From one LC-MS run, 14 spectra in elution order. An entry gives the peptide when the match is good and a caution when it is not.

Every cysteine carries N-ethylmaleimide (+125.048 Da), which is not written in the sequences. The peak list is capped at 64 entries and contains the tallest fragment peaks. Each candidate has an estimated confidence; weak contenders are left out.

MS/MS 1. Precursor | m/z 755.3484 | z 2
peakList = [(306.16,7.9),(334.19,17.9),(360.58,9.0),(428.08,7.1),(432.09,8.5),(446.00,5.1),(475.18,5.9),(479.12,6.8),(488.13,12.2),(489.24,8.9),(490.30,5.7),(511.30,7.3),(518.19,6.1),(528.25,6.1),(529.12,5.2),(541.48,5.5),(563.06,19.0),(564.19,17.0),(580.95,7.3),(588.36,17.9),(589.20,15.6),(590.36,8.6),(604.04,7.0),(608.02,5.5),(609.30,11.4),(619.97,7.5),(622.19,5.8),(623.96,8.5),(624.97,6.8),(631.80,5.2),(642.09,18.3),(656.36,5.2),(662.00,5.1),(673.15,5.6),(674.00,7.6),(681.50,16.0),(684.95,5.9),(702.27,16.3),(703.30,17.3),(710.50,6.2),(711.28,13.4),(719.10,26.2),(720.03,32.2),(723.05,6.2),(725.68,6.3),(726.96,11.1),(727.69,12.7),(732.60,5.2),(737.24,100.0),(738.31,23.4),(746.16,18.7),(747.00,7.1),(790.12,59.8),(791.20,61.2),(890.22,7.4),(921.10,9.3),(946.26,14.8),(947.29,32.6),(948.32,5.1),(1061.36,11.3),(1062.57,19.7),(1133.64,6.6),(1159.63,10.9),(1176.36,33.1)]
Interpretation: FWNDGVSNTGAANR with an M+1 precursor, probability 98%
Modified residues: none
Bonds covered: 8 of 13
Peak assignments:
y5 488.13
y7 +NT 703.30
y8 +S 790.12
y10 +GV 946.26
y11 +D 1061.36
y12 2+ +N 588.36
y13 2+ +W 681.50
b2 +FW 334.19
b4 +ND 563.06
b5 +G 619.97
b6 +V 719.10
b6-NH3 702.27
a2 306.16

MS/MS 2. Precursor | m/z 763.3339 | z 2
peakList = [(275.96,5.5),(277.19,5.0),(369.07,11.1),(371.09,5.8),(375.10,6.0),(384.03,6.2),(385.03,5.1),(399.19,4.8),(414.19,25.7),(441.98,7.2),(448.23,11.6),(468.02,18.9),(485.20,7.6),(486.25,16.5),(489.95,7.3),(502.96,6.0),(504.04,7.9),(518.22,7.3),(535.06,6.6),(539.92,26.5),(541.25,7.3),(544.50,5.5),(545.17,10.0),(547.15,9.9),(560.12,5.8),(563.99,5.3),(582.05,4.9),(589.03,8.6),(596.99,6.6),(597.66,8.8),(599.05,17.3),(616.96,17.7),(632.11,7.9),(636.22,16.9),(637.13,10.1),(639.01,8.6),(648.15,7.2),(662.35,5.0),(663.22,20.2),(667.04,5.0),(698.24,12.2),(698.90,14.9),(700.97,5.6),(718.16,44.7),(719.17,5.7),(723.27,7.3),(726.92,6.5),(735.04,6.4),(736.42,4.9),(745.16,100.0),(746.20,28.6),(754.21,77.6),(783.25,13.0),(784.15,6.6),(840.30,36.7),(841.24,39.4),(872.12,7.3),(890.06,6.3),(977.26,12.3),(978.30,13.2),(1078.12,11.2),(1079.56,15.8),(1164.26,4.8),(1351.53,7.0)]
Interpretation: EAMDTHGFGMSSVR with an M+1 precursor, probability 99%
Modified residues: none
Bonds covered: 10 of 13
Peak assignments:
y4 448.23
y6 +GM 636.22
y7 +F 783.25
y8 +G 840.30
y9 +H 977.26
y10 2+ +T 539.92
y11 2+ +D 597.66
y12 2+ +M 663.22
y13 2+ +A 698.24
b11 1164.26
b6-H2O 667.04
precursor-H2O 2+ 754.21
y7 M+1 784.15

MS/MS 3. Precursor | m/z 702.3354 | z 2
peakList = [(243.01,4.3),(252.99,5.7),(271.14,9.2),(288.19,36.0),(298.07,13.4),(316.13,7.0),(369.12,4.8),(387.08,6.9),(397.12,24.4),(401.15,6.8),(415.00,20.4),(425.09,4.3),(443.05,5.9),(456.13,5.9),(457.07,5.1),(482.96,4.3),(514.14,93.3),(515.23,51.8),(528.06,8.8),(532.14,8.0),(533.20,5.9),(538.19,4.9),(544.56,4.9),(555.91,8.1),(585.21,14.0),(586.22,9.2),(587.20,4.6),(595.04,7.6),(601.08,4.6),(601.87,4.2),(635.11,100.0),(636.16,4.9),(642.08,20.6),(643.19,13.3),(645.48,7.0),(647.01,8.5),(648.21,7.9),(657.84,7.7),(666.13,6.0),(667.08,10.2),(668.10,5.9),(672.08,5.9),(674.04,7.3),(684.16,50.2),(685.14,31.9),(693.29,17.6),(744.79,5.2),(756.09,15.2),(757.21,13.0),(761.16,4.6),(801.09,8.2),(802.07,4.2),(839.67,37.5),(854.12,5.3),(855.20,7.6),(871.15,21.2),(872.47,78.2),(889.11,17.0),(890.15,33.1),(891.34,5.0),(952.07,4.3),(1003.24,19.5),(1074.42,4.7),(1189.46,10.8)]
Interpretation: LTDAMDNGAPLER with an M+1 precursor, probability 50%; alternatively LTDAMDN[Deamidated]GAPLER, probability 45%
Peak assignments for the first candidate:
y4 514.14
y5 +A 585.21
y6 +G 642.08
y7 +N 756.09
y8 +D 871.15
b4 401.15
b5 +M 532.14
b6 +D 647.01
b7 +N 761.16
b9 +GA 889.11
y8-NH3 854.12
y10-H2O 2+ 528.06
b8-NH3 801.09
b8-NH3 M+1 802.07

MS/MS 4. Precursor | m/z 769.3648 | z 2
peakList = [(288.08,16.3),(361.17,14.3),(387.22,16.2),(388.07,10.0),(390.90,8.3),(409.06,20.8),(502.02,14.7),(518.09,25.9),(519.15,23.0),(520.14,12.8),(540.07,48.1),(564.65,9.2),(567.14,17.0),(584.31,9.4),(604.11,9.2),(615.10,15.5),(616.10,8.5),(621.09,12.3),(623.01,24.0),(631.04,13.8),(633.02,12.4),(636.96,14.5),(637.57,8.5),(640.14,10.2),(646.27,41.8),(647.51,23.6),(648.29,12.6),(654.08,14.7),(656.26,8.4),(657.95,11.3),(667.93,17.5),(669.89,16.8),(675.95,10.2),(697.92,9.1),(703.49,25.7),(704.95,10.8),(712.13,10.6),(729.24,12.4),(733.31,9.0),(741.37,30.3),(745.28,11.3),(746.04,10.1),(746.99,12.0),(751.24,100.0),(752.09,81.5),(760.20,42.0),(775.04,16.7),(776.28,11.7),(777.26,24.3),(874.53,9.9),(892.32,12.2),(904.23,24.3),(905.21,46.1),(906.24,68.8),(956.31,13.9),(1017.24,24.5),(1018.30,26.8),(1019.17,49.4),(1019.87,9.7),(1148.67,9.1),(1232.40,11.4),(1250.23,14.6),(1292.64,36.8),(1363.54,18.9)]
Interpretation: MN[Deamidated]SGEIEEGAMVLR with an M+1 precursor, probability 80%; alternatively MNSGEIEEGAMVLR with an M+2 precursor, probability 10%
Peak assignments for the first candidate:
y2 +LR 288.08
y3 +V 387.22
y4 +M 518.09
y6 +GA 646.27
y7 +E 775.04
y8 +E 904.23
y9 +I 1017.24
b4 390.90
b6 +EI 633.02
b10 1019.17
b5-H2O 502.02
b6-H2O 615.10

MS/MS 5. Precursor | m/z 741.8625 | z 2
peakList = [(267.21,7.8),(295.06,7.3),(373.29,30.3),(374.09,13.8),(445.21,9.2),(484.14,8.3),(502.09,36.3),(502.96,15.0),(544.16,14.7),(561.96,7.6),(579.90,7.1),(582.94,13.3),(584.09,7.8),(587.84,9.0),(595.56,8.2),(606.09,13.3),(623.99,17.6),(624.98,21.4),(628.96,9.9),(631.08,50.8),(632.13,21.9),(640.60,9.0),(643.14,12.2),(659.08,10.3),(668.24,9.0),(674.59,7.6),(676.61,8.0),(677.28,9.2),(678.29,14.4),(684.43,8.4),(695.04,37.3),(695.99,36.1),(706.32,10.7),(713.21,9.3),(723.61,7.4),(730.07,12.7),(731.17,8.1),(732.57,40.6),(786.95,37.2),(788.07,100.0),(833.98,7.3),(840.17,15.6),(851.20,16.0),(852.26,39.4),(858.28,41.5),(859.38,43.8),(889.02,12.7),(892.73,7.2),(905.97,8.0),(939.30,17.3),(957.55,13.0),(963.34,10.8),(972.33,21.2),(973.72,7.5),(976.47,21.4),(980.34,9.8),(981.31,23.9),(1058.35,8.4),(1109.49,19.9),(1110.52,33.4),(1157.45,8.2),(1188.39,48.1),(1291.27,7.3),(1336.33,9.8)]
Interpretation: FFSELAGVEEPEK with an M+1 precursor, probability 99%
Modified residues: none
Bonds covered: 7 of 12
Peak assignments:
y3 +PEK 373.29
y4 +E 502.09
y5 +E 631.08
y6 +V 730.07
y7 +G 786.95
y8 +A 858.28
b2 +FF 295.06
b5 +SEL 623.99
b6 +A 695.04
b8 +GV 851.20
b9 +E 980.34
b10 +E 1109.49
y4-H2O 484.14
y6-NH3 713.21
y8-H2O 840.17
b5-H2O 606.09
b6-H2O 677.28
b11-H2O 1188.39
precursor-H2O 2+ 732.57
y4 M+1 502.96
y5 M+1 632.13

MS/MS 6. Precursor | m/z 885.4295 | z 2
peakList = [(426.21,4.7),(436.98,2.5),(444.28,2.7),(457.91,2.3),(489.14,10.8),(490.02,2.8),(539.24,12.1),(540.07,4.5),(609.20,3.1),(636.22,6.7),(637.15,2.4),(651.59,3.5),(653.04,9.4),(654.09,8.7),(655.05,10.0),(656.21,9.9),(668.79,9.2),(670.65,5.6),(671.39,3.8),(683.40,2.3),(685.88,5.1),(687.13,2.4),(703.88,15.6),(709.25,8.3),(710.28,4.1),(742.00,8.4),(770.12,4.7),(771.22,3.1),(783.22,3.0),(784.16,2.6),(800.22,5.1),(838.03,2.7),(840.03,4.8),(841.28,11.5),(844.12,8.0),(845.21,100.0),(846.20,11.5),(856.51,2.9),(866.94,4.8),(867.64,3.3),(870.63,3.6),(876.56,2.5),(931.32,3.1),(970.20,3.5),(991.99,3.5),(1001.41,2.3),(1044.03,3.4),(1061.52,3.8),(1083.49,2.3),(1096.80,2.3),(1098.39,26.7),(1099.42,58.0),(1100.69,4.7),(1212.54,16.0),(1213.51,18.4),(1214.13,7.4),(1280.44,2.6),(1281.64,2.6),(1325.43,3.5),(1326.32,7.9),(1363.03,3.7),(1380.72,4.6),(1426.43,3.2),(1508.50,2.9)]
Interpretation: GLDGTLNPYEGYVQSR with an M+1 precursor, probability 99%
Modified residues: none
Bonds covered: 8 of 15
Peak assignments:
y4 489.14
y6 +GY 709.25
y8 +YE 1001.41
y9 +P 1098.39
y10 +N 1212.54
y11 +L 1325.43
y15 2+ 856.51
b5 444.28
b7 +LN 671.39
b9 +PY 931.32
b12 +EGY 1280.44
b5-H2O 426.21
b6-H2O 539.24
b7-H2O 653.04
b11-H2O 1099.42
y4 M+1 490.02
b6-H2O M+1 540.07
y6 M+1 710.28

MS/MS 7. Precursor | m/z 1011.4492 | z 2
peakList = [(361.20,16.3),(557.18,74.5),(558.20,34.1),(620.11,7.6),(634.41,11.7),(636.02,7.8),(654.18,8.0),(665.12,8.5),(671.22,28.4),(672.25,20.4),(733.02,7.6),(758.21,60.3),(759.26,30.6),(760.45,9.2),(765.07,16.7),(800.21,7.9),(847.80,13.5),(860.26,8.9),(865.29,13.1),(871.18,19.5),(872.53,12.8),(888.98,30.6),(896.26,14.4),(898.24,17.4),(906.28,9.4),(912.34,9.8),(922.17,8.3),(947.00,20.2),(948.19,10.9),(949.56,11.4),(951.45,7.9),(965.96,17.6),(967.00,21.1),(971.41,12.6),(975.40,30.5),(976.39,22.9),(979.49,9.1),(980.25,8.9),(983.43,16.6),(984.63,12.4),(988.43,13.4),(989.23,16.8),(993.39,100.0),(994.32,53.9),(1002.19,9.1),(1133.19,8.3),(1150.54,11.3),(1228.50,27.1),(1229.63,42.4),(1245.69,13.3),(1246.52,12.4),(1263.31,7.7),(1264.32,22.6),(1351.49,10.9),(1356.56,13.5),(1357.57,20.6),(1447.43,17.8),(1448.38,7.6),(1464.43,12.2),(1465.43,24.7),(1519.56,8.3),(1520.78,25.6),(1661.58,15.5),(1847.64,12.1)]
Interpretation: EDAGEYQCEISNPVSVR with an M+1 precursor, probability 90%; alternatively EDAGEYQCEISN[Deamidated]PVSVR, probability 5%
Modified residues: only the fixed ones
Bonds covered: 8 of 16
Source protein: Cell adhesion molecule CEACAM1 (Ceacam1, P31809)
Peak assignments for the first candidate:
y3 +SVR 361.20
y5 +PV 557.18
y6 +N 671.22
y7 +S 758.21
y10 +CEI 1228.50
y11 +Q 1356.56
y12 +Y 1519.56
y15 2+ +AGE 888.98
b6 665.12
b10 1263.31
b12 +SN 1464.43
y6-NH3 654.18
y9-NH3 983.43
b9-NH3 1133.19
b12-NH3 1447.43
a7 765.07
y5 M+1 558.20
y7 M+1 759.26
b12-NH3 M+1 1448.38

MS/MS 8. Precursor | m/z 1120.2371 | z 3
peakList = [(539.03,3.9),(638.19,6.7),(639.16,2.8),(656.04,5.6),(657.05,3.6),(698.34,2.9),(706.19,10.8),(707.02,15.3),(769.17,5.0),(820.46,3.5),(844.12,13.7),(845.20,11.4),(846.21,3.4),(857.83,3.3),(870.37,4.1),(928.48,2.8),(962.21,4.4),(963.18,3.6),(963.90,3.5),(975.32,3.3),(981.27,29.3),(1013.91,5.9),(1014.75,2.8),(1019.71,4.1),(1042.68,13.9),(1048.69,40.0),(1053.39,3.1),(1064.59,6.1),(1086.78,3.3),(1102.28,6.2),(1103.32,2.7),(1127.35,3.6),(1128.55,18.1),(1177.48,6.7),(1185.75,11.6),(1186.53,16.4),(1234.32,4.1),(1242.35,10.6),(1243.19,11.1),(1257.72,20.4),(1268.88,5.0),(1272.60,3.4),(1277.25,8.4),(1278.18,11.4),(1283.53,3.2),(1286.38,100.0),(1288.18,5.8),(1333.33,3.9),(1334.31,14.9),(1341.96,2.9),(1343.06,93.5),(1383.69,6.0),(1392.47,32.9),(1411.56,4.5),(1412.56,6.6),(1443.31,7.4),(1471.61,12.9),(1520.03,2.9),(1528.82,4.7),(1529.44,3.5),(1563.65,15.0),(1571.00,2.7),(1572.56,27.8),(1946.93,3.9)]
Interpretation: TLSDGTVISLDQ[Deamidated]TTGEVIDRKPADNVANNNAK with an M+1 precursor, probability 30%; alternatively TLSDGTVISLDQTTGEVIDRKPADNVANNN[Deamidated]AK with an M+1 precursor, probability 15%; alternatively TLSDGTVISLDQTTGEVIDRKPADNVAN[Deamidated]NNAK with an M+1 precursor, probability 15%; alternatively TLSDGTVISLDQTTGEVIDRKPADN[Deamidated]VANNNAK with an M+1 precursor, probability 15%
Peak assignments for the first candidate:
y11 1127.35
y13 +RK 1411.56
y13 2+ 706.19
y15 2+ +ID 820.46
y21 2+ 1128.55
y22 2+ +D 1186.53
y23 2+ +L 1242.35
y24 2+ +S 1286.38
y25 2+ +I 1343.06
y26 2+ +V 1392.47
y28 2+ +GT 1471.61
y28 3+ 981.27
y29 2+ +D 1528.82
y29 3+ 1019.71
y30 2+ +S 1572.56
y30 3+ 1048.69
b19 1946.93
b24 2+ 1257.72
b30 2+ 1571.00
y24-H2O 2+ 1277.25
y30-H2O 2+ or y30-NH3 2+ 1563.65

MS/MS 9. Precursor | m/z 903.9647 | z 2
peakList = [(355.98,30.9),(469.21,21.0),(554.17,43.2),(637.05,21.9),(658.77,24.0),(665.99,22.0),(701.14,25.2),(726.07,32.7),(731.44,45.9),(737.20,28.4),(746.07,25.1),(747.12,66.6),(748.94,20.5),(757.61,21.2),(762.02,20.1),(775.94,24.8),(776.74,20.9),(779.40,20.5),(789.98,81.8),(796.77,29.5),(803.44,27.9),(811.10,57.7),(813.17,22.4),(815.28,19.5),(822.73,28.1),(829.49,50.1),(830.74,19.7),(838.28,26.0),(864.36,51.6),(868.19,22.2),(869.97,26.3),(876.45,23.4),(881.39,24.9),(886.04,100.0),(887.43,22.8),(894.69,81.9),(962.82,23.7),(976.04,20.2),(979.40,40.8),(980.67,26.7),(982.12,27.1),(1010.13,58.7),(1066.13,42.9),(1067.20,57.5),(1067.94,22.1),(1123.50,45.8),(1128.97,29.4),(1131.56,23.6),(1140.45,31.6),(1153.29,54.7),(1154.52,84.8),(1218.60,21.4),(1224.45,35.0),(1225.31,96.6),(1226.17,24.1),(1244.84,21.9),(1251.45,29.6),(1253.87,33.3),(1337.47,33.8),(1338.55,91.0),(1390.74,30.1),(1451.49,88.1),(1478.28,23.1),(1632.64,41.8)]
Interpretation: NAAVIIASSDYFHEIR with an M+1 precursor, probability 99%
Modified residues: none
Bonds covered: 10 of 15
Peak assignments:
y4 554.17
y5 +F 701.14
y6 +Y 864.36
y7 +D 979.40
y8 +S 1066.13
y9 +S 1153.29
y10 +A 1224.45
y11 +I 1337.47
y12 2+ +I 726.07
y14 2+ +AV 811.10
b4 355.98
b5 +I 469.21
precursor-H2O 2+ 894.69

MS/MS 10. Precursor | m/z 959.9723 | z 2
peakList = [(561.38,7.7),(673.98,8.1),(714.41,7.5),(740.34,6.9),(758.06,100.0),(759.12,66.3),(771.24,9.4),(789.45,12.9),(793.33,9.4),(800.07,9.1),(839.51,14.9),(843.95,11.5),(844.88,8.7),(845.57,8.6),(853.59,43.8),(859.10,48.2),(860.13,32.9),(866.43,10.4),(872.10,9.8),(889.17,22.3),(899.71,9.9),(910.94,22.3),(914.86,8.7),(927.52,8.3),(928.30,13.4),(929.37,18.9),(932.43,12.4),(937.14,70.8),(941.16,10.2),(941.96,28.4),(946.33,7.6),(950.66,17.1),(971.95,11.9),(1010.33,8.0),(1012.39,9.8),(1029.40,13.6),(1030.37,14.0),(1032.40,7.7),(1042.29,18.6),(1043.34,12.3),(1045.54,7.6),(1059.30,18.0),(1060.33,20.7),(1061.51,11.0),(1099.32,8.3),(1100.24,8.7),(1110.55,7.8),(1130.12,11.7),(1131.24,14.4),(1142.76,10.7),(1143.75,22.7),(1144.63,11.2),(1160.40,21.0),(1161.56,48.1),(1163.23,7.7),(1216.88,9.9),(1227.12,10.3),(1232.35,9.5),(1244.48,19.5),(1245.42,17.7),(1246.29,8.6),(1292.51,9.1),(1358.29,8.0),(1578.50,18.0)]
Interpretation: LVQYGINTGLTPECER with an M+1 precursor, probability 95%
Modified residues: only the fixed ones
Bonds covered: 9 of 15
Peak assignments:
y5 758.06
y6 +T 859.10
y8 +GL 1029.40
y9 +T 1130.12
y10 +N 1244.48
y13 2+ +YGI 789.45
y14 2+ +Q 853.59
b5 561.38
b6 +I 673.98
b8 +NT 889.17
b9 +G 946.33
b10 +L 1059.30
b11 +T 1160.40
b7-NH3 771.24
b9-H2O 928.30
b10-NH3 1042.29
y6 M+1 860.13
b10-NH3 M+1 1043.34
y10 M+1 1245.42

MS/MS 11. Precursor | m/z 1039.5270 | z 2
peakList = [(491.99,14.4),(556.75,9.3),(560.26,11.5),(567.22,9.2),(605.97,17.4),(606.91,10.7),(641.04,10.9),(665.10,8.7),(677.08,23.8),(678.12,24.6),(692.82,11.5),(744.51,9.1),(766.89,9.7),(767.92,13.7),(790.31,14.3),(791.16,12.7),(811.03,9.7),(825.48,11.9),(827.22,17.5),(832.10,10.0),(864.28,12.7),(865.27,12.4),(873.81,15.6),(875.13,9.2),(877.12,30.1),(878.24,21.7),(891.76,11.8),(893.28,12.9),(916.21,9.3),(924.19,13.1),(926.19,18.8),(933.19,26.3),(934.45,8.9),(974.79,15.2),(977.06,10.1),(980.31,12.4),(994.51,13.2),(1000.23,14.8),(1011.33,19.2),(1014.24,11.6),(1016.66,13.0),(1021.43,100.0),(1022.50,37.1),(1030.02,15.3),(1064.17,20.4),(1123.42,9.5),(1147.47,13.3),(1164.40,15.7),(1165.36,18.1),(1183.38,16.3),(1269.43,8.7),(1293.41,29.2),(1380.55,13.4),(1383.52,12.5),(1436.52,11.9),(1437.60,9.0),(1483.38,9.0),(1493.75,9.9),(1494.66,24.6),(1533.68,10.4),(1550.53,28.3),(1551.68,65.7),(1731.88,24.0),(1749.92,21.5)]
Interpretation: VLNTVGGGSGATWSLANYGPR with an M+1 precursor, probability 50%; alternatively VLNTVGGGSGATWSLAN[Deamidated]YGPR, probability 50%
Peak assignments for the first candidate:
y4 491.99
y5 +N 605.97
y6 +A 677.08
y7 +L 790.31
y8 +S 877.12
y10 +TW 1164.40
y14 1436.52
y16 +GG 1550.53
y17 2+ +V 825.48
b7 641.04
b12 1014.24
b13-NH3 1183.38
b14-H2O 1269.43
b15-NH3 1383.52
precursor-H2O 2+ 1030.02
y8 M+1 878.24
y14 M+1 1437.60

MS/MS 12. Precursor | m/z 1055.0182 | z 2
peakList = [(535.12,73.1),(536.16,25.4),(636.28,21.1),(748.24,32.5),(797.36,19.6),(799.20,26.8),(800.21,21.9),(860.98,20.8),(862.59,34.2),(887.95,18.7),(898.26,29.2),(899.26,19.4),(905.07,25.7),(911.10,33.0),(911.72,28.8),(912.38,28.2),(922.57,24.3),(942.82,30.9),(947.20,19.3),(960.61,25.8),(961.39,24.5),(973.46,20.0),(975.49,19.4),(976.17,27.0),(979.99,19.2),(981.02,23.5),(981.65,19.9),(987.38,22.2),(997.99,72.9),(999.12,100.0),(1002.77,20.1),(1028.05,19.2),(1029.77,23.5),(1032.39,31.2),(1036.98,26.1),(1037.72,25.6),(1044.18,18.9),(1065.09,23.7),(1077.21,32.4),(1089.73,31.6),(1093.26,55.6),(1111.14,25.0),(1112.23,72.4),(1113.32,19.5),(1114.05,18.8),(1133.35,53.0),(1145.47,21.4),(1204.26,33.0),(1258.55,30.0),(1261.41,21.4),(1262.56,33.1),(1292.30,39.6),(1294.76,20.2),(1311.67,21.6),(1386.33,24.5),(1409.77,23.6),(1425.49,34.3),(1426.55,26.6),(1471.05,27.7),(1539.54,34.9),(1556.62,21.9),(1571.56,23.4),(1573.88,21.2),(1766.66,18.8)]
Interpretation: no peptide assigned

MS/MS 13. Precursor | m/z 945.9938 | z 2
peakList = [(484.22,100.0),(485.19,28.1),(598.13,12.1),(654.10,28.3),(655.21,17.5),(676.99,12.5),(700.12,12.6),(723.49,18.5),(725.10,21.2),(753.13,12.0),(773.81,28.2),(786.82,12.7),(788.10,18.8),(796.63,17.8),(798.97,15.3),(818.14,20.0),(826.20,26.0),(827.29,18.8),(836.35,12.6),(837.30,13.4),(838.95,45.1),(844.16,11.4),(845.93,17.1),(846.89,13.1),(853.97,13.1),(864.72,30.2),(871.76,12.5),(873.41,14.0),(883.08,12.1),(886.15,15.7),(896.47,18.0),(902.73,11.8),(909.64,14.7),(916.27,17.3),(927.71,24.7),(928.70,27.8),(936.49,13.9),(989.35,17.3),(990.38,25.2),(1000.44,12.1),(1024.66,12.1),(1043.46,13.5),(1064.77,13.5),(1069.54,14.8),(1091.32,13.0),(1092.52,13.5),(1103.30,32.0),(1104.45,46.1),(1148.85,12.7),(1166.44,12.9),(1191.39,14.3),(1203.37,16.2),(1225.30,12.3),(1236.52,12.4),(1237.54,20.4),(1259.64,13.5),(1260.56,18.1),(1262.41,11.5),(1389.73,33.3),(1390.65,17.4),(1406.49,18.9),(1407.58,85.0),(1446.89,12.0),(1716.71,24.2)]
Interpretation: ALAMDEGVN[Deamidated]YTAGLPIVR, probability 85%
Modified residues: deamidation on N9
Bonds covered: 11 of 17
Peak assignments:
y4 484.22
y6 +GL 654.10
y7 +A 725.10
y8 +T 826.20
y9 +Y 989.35
y10 +N[Deamidated] 1104.45
y11 +V 1203.37
y12 +G 1260.56
y13 +E 1389.73
y16 2+ +AMD 853.97
b11 1166.44
b12 +A 1237.54
b14 +GL 1407.58
b17 +PIV 1716.71
y4 M+1 485.19
y13 M+1 1390.65

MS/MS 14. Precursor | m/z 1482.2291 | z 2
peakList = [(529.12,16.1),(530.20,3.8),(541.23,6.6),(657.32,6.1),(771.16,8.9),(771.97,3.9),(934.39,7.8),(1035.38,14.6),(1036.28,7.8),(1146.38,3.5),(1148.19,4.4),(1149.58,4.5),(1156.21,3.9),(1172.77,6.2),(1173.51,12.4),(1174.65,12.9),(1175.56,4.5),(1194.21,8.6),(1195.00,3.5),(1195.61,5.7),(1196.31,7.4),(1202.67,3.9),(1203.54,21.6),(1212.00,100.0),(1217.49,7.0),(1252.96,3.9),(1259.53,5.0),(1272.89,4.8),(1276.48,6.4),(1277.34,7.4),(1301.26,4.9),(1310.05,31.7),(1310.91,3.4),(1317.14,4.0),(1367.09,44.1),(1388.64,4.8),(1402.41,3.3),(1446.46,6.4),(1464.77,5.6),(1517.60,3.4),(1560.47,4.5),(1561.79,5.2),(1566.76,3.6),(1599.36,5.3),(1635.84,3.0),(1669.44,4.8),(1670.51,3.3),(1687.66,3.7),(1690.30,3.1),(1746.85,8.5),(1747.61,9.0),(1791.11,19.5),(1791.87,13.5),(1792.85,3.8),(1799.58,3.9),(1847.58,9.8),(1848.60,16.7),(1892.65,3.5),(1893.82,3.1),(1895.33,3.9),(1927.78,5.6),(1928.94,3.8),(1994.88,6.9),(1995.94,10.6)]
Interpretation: MVNPVPQTTFTGEN[Deamidated]GLQLTYNGAPMPGK, probability 80%
Peak assignments:
y5 529.12
y7 +GA 657.32
y8 +N 771.16
y9 +Y 934.39
y10 +T 1035.38
y12 +QL 1276.48
y14 +GL 1446.46
y15 +N[Deamidated] 1561.79
y18 +TGE 1848.60
y19 +F 1995.94
y23 2+ 1212.00
y25 2+ +PV 1310.05
y26 2+ +N 1367.09
b5 541.23
b13 1402.41
b14 +N[Deamidated] 1517.60
b16 +GL 1687.66
y12-NH3 1259.53
y23-H2O 2+ or y23-NH3 2+ 1203.54
y5 M+1 530.20
y8 M+1 771.97
y10 M+1 1036.28

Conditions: Proteins were digested with trypsin. The peptide ions were fragmented by CID; the mass spectrometer was Orbitrap Fusion Lumos. Expect fragment mass errors of up to 0.5 m/z.